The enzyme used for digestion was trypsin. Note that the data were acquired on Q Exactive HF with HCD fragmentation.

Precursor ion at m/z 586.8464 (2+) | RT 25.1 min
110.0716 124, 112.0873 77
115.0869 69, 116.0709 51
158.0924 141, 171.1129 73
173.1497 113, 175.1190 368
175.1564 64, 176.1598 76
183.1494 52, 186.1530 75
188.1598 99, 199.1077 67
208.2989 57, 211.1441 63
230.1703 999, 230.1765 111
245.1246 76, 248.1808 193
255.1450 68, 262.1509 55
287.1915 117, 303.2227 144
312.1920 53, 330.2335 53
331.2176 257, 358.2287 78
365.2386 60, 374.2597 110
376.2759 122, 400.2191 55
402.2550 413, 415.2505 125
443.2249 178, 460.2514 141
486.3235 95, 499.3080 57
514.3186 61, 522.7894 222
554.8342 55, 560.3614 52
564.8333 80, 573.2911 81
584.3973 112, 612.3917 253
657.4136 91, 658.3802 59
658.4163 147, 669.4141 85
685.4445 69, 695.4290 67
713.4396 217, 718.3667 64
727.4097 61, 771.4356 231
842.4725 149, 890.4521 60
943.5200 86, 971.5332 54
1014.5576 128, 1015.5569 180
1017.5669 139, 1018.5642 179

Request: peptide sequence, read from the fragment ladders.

Neutral precursor mass: 1171.678 Da, from m/z 586.8464 at charge 2+.

The y ladder begins at 19.018 (water plus a proton) and is read from the C-terminus:
y1 175.1190: +156.1012 = R
y2 262.1509: +87.0319 = S
y4 460.2514: +198.1005 = a gap that may be P + T (this step gives no order)
y? 771.4356: +311.1842 = an unassigned stretch
y? 842.4725: +71.0369 = A
Last y -> MH+ (whole peptide): 330.21 = T with the terminal +229.16

b series, read from the N-terminus, starting from a proton (1.007):
b1 331.2176: +330.2103 = T with the terminal +229.16
b2 402.2550: +71.0374 = A
b3 499.3080: +97.0530 = P
b4 612.3917: +113.0837 = L/I
b5 713.4396: +101.0479 = T

Reading, N- to C-terminus: [TMT6plex]-TAPLT{198.1005}SR (unresolved stretches are given as masses). L is written for L/I.

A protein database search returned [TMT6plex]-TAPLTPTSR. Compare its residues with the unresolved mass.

- PT: calculated 198.100, observed 198.1005
The whole peptide comes to 1171.676 Da, against 1171.678 measured.

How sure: confident
Fragment assignments: 230.1703 is whole tag | 402.2550 is b2 | 175.1190 is y1 | 331.2176 is b1 | 612.3917 is b4 | 771.4356 is y7 | 713.4396 is b5 | 443.2249 is y4-NH3 | 842.4725 is y8 | 303.2227 is a1 | 158.0924 is y1-NH3 | 460.2514 is y4 | 584.3973 is a4 | 374.2597 is a2 | 112.0873 is imm(R-NH3) | 245.1246 is y2-NH3 | 685.4445 is a5 | 695.4290 is b5-H2O | 499.3080 is b3 | 262.1509 is y2 | 312.1920 is PLT internal